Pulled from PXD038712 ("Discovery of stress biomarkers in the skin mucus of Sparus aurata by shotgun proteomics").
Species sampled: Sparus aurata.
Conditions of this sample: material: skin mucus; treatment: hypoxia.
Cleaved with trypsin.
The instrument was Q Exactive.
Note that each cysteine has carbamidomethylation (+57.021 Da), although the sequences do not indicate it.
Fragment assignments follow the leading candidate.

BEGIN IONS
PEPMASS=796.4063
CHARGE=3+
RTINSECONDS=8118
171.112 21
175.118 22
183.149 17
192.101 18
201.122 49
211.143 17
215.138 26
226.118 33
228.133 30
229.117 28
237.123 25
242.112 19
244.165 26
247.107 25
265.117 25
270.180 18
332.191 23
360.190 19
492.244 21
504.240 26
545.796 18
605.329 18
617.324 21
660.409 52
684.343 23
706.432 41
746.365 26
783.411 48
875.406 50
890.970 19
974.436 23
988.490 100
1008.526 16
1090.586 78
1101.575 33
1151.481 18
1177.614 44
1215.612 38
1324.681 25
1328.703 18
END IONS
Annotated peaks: 1177.614 y11 | 684.343 b6 | 783.411 b7 +V | 1008.526 b9 +PQ | 201.122 y2-NH3
Assignment: TGQHFIVPQMADSSLDLSELAK (60%)
Observed mass: 2386.197 Da